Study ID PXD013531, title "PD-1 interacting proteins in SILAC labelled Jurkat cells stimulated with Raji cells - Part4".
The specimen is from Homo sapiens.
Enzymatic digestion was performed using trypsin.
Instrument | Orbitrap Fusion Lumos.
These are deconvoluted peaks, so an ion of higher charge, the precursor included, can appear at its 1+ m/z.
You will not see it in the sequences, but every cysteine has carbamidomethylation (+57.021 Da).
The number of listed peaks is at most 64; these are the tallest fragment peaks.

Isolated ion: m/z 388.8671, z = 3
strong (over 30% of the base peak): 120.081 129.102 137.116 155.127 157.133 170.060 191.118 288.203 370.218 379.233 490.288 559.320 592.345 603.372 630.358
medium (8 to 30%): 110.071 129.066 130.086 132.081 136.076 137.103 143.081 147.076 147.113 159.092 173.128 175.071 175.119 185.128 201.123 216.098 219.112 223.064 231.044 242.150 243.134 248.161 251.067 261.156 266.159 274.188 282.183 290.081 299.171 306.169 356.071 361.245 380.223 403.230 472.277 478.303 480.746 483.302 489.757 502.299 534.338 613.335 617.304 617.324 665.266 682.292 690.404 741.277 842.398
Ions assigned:
155.127  y1
370.218  y3
483.302  y4
842.398  y7
489.757  y8^2+
682.292  b5
137.116  y1-H2O
266.159  y2-NH3
306.169  b2-NH3
665.266  b5-NH3
159.092  Imm-W
Peptide: WK(+8.01)DEDISQK(+8.01)
Chance of being right: 99%
Modified residues: a heavy SILAC label on K2 and a heavy SILAC label on K9 | Elemental formula: C38[13C]12H77N9[15N]4O18 | Calculated mass: 1163.5794 Da | Precursor error: +0.1 ppm | Share of listed intensity explained: 18% | Cleavages seen: 5 of 8 | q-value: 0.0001 | Protein match: Holocytochrome c-type synthase (HCCS, P53701) | Observed mass: 1163.579 Da